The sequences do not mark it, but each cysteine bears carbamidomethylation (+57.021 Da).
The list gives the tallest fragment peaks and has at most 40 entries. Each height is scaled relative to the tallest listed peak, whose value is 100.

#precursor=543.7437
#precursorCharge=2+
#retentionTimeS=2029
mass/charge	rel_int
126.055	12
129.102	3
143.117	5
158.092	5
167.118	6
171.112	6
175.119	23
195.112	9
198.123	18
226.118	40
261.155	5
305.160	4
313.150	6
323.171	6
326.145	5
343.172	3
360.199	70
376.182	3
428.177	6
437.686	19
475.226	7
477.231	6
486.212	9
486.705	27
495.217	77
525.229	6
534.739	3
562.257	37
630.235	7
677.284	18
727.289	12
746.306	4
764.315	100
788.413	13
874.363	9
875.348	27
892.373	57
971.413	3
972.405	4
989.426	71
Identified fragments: y1-NH3 (158.092); a2 (167.118); y1 (175.119); b2 (195.112); internal PQ-CO (198.123); internal PQ (226.118); b3-H2O (305.160); internal PQS (313.150); b3 (323.171); y3-NH3 (343.172); y3 (360.199); internal PQSD (428.177); y8-H2O(2+) (437.686); y4 (475.226); y9-H2O(2+) (486.212); y9-NH3(2+) (486.705); y9(2+) (495.217); b5 (525.229); parent-H2O(2+) (534.739); y5 (562.257); internal PQSDSD (630.235); y6 (677.284); b7 (727.289); y7-H2O (746.306); y7 (764.315); y8-H2O (874.363); y8-NH3 (875.348); y8 (892.373); y9-H2O (971.413); y9-NH3 (972.405); y9 (989.426)
Proposed sequence: PPQSDSDGQR
Estimated confidence: 99%
Alternative assignments: none
Modifications: none | Formula: C42H67N15O19 | Calculated monoisotopic mass: 1085.4738 Da | Share of listed intensity explained: 92% | Backbone bonds with an ion: 8 of 9 | Precursor neutral mass: 1085.473 Da

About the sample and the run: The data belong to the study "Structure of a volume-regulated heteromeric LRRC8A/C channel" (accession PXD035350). Species in the dataset: Homo sapiens and Mus musculus. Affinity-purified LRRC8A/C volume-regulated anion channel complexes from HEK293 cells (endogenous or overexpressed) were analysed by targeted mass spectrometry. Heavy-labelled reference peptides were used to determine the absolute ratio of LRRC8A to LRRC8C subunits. Proteolysis: trypsin. The mass spectrometer was Orbitrap Exploris 480.